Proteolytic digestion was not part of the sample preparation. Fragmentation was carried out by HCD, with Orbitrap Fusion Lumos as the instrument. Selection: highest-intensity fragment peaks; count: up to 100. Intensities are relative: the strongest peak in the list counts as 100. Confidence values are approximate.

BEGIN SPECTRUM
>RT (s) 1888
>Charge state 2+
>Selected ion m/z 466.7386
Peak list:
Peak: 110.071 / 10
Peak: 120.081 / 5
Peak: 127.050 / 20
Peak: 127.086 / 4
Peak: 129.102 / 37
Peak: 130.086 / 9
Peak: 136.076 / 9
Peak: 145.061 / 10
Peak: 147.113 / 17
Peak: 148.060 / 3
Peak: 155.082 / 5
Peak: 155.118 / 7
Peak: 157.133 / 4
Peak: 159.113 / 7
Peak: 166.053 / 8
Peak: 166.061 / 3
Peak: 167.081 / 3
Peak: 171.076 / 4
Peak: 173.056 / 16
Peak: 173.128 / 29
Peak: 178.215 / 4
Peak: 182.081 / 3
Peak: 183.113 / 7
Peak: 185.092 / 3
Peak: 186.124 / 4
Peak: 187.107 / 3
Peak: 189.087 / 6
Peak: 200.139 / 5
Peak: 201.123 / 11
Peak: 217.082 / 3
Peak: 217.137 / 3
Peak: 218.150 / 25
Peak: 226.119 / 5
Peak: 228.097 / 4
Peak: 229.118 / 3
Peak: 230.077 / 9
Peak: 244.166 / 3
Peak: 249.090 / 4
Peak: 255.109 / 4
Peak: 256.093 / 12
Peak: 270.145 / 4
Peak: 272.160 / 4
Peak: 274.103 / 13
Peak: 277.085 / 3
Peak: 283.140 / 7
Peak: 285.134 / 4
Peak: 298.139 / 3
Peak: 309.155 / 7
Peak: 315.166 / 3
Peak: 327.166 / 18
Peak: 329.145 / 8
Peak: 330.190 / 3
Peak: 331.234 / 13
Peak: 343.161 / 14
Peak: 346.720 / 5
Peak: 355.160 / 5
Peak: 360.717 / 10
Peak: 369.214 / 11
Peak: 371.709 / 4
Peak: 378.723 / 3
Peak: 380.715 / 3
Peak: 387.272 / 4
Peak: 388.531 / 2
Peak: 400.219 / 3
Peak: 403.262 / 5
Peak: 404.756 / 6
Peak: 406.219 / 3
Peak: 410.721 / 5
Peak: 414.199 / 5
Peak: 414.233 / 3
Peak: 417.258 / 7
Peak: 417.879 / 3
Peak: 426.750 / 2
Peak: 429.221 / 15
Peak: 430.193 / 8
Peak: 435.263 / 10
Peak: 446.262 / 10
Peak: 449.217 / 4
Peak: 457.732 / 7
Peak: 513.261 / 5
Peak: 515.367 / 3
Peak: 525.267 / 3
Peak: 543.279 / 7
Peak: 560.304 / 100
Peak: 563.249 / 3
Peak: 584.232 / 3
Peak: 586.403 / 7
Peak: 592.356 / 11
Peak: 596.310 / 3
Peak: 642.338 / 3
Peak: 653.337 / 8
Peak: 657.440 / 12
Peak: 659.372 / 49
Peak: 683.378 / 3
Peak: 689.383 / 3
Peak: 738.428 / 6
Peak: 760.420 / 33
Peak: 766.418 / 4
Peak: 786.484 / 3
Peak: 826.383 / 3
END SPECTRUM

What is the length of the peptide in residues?
The peptide is 9 residues long.

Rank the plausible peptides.
GDTVNDIAK
Conf.: secure

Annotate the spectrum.
147.113 = y1 +K | 218.150 = y2 +A | 331.234 = y3 +I | 446.262 = y4 +D | 560.304 = y5 +N | 659.372 = y6 +V | 330.190 = y6^2 | 760.420 = y7 +T | 380.715 = y7^2 | 173.056 = b2 +GD | 274.103 = b3 +T | 129.102 = y1-18 | 130.086 = y1-17 | 200.139 = y2-18 | 201.123 = y2-17 | 543.279 = y5-17 | 371.709 = y7-18^2 | 429.221 = y8-18^2 | 256.093 = b3-18 | 355.160 = b4-18 | 584.232 = b6-18 | 145.061 = a2 | 457.732 = parent-18^2 | 189.087 = DT-28 internal | 217.082 = DT internal | 229.118 = DI internal | 230.077 = ND internal | 315.166 = TVN internal | 329.145 = VND internal | 343.161 = NDI internal | 414.199 = NDIA internal | 430.193 = DTVN internal

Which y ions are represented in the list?
y1, y2, y3, y4, y5, y6 and y7.

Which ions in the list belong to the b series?
b2 and b3.

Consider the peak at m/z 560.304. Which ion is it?
That peak, m/z 560.304, is y5: the last 5 residues (NDIAK), charge 1+.

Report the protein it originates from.
Immunoglobulin G-binding protein A (spa, P38507, Staphylococcus aureus), residues 420 to 428.